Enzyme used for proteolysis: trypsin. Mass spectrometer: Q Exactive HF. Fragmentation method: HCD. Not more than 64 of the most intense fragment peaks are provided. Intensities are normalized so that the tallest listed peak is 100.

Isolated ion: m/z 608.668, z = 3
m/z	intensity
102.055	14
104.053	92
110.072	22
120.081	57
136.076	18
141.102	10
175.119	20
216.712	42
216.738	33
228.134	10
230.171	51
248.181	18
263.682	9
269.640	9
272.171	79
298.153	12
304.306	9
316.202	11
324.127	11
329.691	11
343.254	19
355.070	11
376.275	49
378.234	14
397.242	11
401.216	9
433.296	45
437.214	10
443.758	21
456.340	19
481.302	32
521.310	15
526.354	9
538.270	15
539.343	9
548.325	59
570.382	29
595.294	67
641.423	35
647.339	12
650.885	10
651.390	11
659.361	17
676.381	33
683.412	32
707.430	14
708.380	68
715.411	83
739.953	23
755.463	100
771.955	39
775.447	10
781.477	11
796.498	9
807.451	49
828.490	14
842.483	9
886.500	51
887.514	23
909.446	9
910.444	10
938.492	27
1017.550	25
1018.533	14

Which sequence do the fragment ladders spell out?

Precursor at m/z 608.668 and 3+, hence neutral mass 1822.982 Da.

y ladder, starting at 19.018 for water plus a proton, read from the C-terminus:
y1 175.119: +156.101 = R
y2 272.171: +97.052 = P
y3 401.216: +129.045 = E
y4 538.270: +137.054 = H
y5 595.294: +57.024 = G
y6 708.380: +113.086 = L/I
y7 807.451: +99.071 = V
y8 938.492: +131.041 = M
Spacing between the final y ion and MH+: 885.50 = a gap, left open

b-ion series, N-terminus onward, starting at 1.007 (a proton):
b1 343.254: +342.247 = L/I with the terminal +229.16
b2 456.340: +113.086 = L/I
b3 570.382: +114.042 = N
b4 641.423: +71.041 = A
b5 755.463: +114.040 = N
b6 886.500: +131.037 = M
b7 1017.550: +131.050 = M

matched_peptide = [TMT6plex]-LINANMMVLGHEPR; calculated_mass = 1822.975 Da. The steps do not tell L from I, so the letters chosen there are not shown by the ladders.

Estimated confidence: 99%
Peak identities:
102.055  immonium E
104.053  immonium M
110.072  immonium H
175.119  y1
228.134  internal-IN
230.171  cleaved tag
269.640  y4²⁺
272.171  y2
298.153  y5²⁺
343.254  b1
401.216  y3
437.214  internal-LGHE
456.340  b2
538.270  y4
570.382  b3
595.294  y5
641.423  b4
708.380  y6
755.463  b5
807.451  y7
886.500  b6
938.492  y8
1017.550  b7